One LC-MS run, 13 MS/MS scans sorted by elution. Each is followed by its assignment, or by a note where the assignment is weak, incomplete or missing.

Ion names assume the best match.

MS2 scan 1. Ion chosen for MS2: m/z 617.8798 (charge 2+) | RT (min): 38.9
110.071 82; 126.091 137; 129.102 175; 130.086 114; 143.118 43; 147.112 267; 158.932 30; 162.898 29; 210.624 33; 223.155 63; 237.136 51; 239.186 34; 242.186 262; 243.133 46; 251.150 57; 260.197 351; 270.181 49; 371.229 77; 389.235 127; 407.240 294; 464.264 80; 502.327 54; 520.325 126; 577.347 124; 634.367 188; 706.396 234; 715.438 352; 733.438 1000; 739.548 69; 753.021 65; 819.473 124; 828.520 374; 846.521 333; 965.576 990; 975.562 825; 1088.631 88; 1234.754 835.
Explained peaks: 147.112: y1+, 260.197: y2+, 389.235: y3+, 502.327: y4+, 715.438: y6+, 828.520: y7+, 965.576: y8+, 270.181: b2+, 407.240: b3+, 520.325: b4+, 634.367: b5+, 733.438: b6+, 846.521: b7+, 975.562: b8+, 129.102: y1-H2O+, 130.086: y1-NH3+, 371.229: y3-H2O+, 143.118: a1+, 242.186: a2+, 1234.754: precursor+, 223.155: HI-CO internal, 237.136: VH internal, 243.133: IE internal, 251.150: HI internal, 464.264: VHIN internal, 110.071: imm. H, 126.091: imm. K(ac)-NH3
Best candidate: K(ac)VHINVIEIK - 75% / (ac)-KVHINVIEIK - 10% / other - 15%
The peaks do not settle the modification site.

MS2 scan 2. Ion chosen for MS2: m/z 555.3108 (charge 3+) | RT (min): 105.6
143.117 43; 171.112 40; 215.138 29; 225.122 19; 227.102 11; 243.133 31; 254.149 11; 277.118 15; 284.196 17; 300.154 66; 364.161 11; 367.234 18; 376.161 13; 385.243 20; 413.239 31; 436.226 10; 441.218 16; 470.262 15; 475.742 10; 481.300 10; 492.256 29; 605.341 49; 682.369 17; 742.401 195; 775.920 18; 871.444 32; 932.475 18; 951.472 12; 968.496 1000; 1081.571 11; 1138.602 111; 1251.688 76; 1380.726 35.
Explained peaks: 492.256: y3+, 605.341: y4+, 742.401: y5+, 871.444: y6+, 436.226: y6++, 968.496: y7+, 1081.571: y8+, 1138.602: y9+, 1251.688: y10+, 1380.726: y11+, 775.920: y13++, 171.112: b2+, 284.196: b3+, 413.239: b4+, 376.161: y2-NH3+, 951.472: y7-NH3+, 475.742: y7-H2O++, 143.117: a2+, 385.243: a4+, 215.138: IE-CO internal, 225.122: IE-H2O internal, 227.102: PE internal, 243.133: IE internal, 300.154: GIE internal, 364.161: PEH internal
Best candidate: LGIELGIPEHLVW(diox)R - 90%
Precursor error: +0.7 ppm
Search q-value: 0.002

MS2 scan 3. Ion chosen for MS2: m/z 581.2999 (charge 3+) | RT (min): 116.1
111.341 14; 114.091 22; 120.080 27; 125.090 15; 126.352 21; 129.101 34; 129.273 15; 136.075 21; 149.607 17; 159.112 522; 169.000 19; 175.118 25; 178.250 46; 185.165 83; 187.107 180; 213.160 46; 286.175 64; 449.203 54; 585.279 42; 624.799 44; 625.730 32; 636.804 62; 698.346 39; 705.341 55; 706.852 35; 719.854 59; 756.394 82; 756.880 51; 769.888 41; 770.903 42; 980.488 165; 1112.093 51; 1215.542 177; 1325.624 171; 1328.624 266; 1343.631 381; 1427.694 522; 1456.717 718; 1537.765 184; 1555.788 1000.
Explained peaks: no ion series assigned
Best candidate: unknown

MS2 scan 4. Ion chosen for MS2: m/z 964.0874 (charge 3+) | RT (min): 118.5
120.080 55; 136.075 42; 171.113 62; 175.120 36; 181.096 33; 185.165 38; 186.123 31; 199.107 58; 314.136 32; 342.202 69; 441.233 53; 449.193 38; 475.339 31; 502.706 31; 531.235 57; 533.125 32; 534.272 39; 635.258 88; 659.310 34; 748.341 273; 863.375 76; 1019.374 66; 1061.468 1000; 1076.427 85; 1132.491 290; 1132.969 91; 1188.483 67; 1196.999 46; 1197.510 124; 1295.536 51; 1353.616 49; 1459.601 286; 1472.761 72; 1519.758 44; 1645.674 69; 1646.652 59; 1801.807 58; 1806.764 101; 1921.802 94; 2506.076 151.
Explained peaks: 175.120: y1+, 449.193: y3+, 635.258: y5+, 748.341: y6+, 863.375: y7+, 1061.468: y9+, 531.235: y9++, 1132.491: y10+, 1806.764: y16+, 1921.802: y17+, 1196.999: y21++, 2506.076: y22+, 1645.674: b15+, 1188.483: y21-NH3++, 1295.536: y23-NH3++, 171.113: LG internal, 181.096: PT-H2O internal, 199.107: PT internal, 314.136: PTD internal, 441.233: EPTL internal, 120.080: imm. F, 136.075: imm. Y, 1197.510: y21++ isotope
Best candidate: GEPTLELNDDGGYFDLAPTDLGENC(cam)R with a sodium ion in place of a proton (+21.982 Da) (unlocalised) - 40% / other - 60%

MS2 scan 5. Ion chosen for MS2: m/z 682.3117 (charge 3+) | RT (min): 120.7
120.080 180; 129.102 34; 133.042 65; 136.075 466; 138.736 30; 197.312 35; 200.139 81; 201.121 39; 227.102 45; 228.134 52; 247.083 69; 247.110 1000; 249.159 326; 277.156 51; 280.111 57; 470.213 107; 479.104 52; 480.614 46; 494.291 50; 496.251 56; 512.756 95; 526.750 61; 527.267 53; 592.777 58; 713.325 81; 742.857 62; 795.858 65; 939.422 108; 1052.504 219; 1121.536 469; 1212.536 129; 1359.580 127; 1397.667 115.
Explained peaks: 247.110: y2+, 277.156: b2+, 1052.504: b9+, 526.750: b9++, 939.422: b15-H2O++, 249.159: a2+, 227.102: PE internal, 713.325: PHSDYI internal, 120.080: imm. F, 133.042: imm. C(cam), 136.075: imm. Y
Best candidate: LYPELPHSDYIC(cam)FYPM - 60% / other - 40%

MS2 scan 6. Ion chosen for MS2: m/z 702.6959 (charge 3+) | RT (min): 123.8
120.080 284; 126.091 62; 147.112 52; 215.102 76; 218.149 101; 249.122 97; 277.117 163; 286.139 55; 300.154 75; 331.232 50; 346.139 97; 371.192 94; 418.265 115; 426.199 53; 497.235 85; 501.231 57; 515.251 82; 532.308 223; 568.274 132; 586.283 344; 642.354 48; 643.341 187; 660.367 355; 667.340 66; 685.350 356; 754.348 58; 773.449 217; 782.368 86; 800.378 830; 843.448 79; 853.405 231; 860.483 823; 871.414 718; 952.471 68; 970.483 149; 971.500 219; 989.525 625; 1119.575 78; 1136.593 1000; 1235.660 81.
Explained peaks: 147.112: y1+, 218.149: y2+, 331.232: y3+, 418.265: y4+, 532.308: y5+, 660.367: y6+, 773.449: y7+, 860.483: y8+, 989.525: y9+, 1136.593: y10+, 1235.660: y11+, 300.154: b2+, 371.192: b3+, 586.283: b6+, 685.350: b7+, 800.378: b8+, 871.414: b9+, 970.483: b10+, 642.354: y6-H2O+, 643.341: y6-NH3+, 843.448: y8-NH3+, 1119.575: y10-NH3+, 497.235: b5-H2O+, 249.122: b5-H2O++, 568.274: b6-H2O+, 667.340: b7-H2O+, 782.368: b8-H2O+, 853.405: b9-H2O+, 952.471: b10-H2O+, 215.102: VD internal, 277.117: FE internal, 286.139: AVD internal, 120.080: imm. F
Best candidate: (ac)-KEAGSAVDAVFESIQNSLAK - 90%
Precursor error: +0.9 ppm
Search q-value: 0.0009

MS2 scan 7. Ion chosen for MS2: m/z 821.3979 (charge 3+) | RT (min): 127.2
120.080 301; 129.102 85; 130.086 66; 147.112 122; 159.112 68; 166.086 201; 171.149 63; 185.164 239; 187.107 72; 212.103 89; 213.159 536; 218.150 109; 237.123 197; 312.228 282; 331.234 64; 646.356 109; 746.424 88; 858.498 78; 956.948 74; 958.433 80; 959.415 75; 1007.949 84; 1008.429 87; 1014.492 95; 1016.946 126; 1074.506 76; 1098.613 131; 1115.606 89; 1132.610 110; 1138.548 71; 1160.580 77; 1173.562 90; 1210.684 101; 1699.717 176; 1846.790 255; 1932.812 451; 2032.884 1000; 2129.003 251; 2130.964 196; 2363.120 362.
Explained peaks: 147.112: y1+, 218.150: y2+, 331.234: y3+, 1014.492: y17++, 2129.003: y18+, 1138.548: y19++, 2363.120: y20+, 187.107: b2+, 2032.884: b17+, 129.102: y1-H2O+, 130.086: y1-NH3+, 159.112: a2+, 120.080: imm. F
Best candidate: VSFTDEQLIENFNTLQDVLAK + a calcium ion in place of two protons (+37.947 Da) (site open) - 40% / other - 60%

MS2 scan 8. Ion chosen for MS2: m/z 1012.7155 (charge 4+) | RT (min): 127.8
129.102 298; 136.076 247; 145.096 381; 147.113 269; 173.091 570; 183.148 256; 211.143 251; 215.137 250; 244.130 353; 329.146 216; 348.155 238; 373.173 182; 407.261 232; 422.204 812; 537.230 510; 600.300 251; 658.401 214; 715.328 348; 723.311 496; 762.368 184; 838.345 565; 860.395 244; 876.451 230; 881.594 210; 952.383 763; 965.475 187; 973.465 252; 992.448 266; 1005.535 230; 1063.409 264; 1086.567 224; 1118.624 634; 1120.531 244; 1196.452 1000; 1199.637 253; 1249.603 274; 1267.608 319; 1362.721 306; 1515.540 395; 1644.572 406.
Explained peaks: 147.113: y1+, 422.204: y3+, 537.230: y4+, 723.311: y5+, 838.345: y6+, 952.383: y7+, 1196.452: y9+, 1515.540: y12+, 1644.572: y13+, 173.091: b2+, 244.130: b3+, 373.173: b4+, 600.300: b6+, 715.328: b7+, 1120.531: b10+, 129.102: y1-H2O+, 348.155: y2-NH3+, 1063.409: y8-H2O+, 973.465: b9-H2O+, 1086.567: b19-H2O++, 145.096: a2+, 183.148: PI-CO internal, 211.143: PI internal, 215.137: IT internal, 329.146: AEQ internal, 136.076: imm. Y
Best candidate: TAAEQVDYLEQLVDKYPIITIEDGM(ox)DENDWDGW(diox)K - 40% / other - 60%

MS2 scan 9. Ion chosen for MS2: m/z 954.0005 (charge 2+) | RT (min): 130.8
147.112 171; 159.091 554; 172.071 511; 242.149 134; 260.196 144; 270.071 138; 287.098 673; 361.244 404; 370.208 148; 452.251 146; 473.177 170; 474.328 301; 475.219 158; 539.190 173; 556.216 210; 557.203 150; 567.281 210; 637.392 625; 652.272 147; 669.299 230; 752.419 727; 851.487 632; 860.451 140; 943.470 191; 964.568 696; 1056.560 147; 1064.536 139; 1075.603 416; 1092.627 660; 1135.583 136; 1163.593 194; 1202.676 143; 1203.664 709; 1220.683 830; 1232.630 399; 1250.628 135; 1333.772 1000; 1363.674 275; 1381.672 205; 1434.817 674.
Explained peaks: 147.112: y1+, 260.196: y2+, 361.244: y3+, 474.328: y4+, 637.392: y5+, 752.419: y6+, 851.487: y7+, 964.568: y8+, 1092.627: y9+, 1220.683: y10+, 1333.772: y11+, 1434.817: y12+, 172.071: b2+, 287.098: b3+, 473.177: b4+, 1075.603: y9-NH3+, 1202.676: y10-H2O+, 1203.664: y10-NH3+, 270.071: b3-NH3+, 556.216: b5-H2O+, 557.203: b5-NH3+, 669.299: b6-H2O+, 242.149: LQ internal, 370.208: LQQ internal, 159.091: imm. W
Best candidate: NGDWTLQQLVDYLTIK - 99%
Precursor error: +1.5 ppm
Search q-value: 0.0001

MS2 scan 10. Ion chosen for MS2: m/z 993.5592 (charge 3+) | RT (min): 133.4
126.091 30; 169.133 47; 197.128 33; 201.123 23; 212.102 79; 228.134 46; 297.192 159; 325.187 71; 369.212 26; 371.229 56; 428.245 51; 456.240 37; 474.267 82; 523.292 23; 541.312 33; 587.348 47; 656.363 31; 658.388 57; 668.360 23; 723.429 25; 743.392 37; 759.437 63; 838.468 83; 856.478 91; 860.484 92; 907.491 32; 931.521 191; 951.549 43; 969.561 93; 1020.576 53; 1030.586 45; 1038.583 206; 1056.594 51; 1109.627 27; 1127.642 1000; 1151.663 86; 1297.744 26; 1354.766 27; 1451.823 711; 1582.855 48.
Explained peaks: 474.267: y6+, 587.348: y7+, 658.388: y8+, 759.437: y9+, 860.484: y10+, 931.521: y11+, 1030.586: y12+, 1127.642: y13+, 1297.744: y15+, 1354.766: y16+, 1451.823: y17+, 1582.855: y18+, 201.123: b2+, 371.229: b3+, 656.363: b6+, 743.392: b7+, 856.478: b8+, 969.561: b9+, 1056.594: b10+, 1109.627: y13-H2O+, 838.468: b8-H2O+, 951.549: b9-H2O+, 1038.583: b10-H2O+, 1151.663: b11-H2O+, 169.133: PV-CO internal, 197.128: PV internal, 212.102: PGG internal, 228.134: K(ac)G internal, 325.187: PGGI internal, 369.212: PVAT internal, 126.091: imm. K(ac)-NH3
Best candidate: SLK(ac)GLDSLLSIVQMPGGIPVATTAIGAAGAK - 45% / SLK(ac)GIDSLLSIVQMPGGIPVATTAIGAAGAK - 45%
Leucine and isoleucine cannot be told apart here.

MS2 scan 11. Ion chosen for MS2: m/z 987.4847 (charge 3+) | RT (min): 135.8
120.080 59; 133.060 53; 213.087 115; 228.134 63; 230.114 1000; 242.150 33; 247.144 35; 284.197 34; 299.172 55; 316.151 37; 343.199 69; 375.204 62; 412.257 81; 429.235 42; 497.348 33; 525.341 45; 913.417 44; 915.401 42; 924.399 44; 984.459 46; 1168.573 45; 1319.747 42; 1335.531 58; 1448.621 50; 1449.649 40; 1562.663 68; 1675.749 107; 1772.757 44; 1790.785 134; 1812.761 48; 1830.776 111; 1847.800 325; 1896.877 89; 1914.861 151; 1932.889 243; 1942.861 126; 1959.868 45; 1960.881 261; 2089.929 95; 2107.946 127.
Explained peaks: 133.060: y1+, 230.114: y2+, 343.199: y3+, 1335.531: b11+, 1448.621: b12+, 1562.663: b13+, 1675.749: b14+, 1790.785: b15+, 1847.800: b16+, 924.399: b16++, 1960.881: b17+, 2107.946: b18+, 213.087: y2-NH3+, 1772.757: b15-H2O+, 1830.776: b16-NH3+, 915.401: b16-H2O++, 1896.877: b17-CH4SO+, 1942.861: b17-H2O+, 2089.929: b18-H2O+, 1932.889: a17+, 299.172: QIG internal, 375.204: FVQ internal, 412.257: QIGL internal, 120.080: imm. F
Best candidate: YEDM(ox)NTGEEHLLNLDGIFVQIGLLPN - 90%
Precursor error: +1.7 ppm
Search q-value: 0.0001

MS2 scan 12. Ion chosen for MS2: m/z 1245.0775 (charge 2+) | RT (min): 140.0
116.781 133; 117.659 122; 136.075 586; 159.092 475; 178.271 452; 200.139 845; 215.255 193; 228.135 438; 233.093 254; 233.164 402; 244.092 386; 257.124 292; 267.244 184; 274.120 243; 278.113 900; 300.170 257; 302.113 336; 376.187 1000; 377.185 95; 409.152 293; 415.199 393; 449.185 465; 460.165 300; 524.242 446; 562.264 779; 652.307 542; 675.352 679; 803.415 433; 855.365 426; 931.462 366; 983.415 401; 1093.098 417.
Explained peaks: 376.187: b3+, 562.264: b4+, 675.352: b5+, 803.415: b6+, 931.462: b7+, 233.164: a2+, 409.152: MYN internal, 415.199: DWL internal, 449.185: FDW internal, 460.165: DTNE internal, 136.075: imm. Y, 159.092: imm. W
Best candidate: IFDWLQQQGNIDTNEMYNIF - 85% / other - 15%
Precursor error: +1.4 ppm
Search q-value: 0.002

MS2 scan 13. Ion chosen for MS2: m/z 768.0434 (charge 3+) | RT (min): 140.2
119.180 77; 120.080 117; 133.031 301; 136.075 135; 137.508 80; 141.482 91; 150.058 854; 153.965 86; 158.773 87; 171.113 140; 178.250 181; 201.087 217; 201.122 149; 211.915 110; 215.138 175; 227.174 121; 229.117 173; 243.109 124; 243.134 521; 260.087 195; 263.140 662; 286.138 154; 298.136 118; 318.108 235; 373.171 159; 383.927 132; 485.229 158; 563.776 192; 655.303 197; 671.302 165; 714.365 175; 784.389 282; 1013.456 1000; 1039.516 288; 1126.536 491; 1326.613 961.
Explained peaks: 150.058: y1+, 263.140: y2+, 243.134: b2+, 485.229: b4+, 671.302: b6+, 784.389: b7+, 1013.456: b9+, 1126.536: b10+, 1326.613: b12+, 215.138: a2+, 171.113: GI internal, 201.087: AE internal, 201.122: ID-CO internal, 227.174: IL internal, 229.117: ID internal, 243.109: NQ internal, 260.087: SDG internal, 286.138: GID internal, 373.171: SDGL internal
Best candidate: IENQEGIDNIAEILEVSDGLM - 90%
Precursor error: +1.6 ppm
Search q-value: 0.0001

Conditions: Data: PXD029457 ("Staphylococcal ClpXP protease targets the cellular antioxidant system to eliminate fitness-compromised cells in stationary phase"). The biological material was derived from Staphylococcus aureus. 100 µg protein reduced (DTT), alkylated (iodoacetamide), trypsin digested, C18 cleaned; 500 ng on 50 cm PepMap C18 nanoLC, 155 min gradient; Orbitrap Fusion Lumos DDA, HCD, MS1 120k, MS2 30k. Protease: trypsin. Instrument for these spectra: Orbitrap Fusion Lumos.